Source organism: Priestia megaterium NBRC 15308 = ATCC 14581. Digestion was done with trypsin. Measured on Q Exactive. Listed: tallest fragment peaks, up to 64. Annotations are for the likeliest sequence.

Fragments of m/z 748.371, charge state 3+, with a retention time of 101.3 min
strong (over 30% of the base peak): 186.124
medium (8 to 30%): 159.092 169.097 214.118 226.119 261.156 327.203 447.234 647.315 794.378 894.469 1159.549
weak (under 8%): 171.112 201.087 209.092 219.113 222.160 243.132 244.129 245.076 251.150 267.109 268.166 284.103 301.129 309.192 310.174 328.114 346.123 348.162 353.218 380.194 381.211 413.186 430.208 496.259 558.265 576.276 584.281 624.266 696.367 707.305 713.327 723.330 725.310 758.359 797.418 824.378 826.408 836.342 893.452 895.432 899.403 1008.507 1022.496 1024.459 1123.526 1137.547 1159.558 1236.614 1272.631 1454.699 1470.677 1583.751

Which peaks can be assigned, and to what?
imm. W = 159.092, int(LG) = 171.112, a2 = 186.124, int(AE) = 201.087, b2 = 214.118, int(FA) = 219.113, int(LE) = 243.132, y2-NH3 = 244.129, int(DE) = 245.076, int(LH) = 251.150, y2 = 261.156, int(HE) = 267.109, int(WN) = 301.129, b3-H2O = 309.192, b3-NH3 = 310.174, b3 = 327.203, int(ETD-H2O) = 328.114, int(ETD) = 346.123, int(ELH) = 380.194, y3-NH3 = 430.208, y3 = 447.234, y4-H2O = 558.265, y4 = 576.276, y5 = 647.315, y6 = 794.378, y7 = 893.452, y8 = 1022.496, y9 = 1159.549, y10 = 1272.631

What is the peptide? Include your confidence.
NVLGLETDELHEVFAEWNK (high)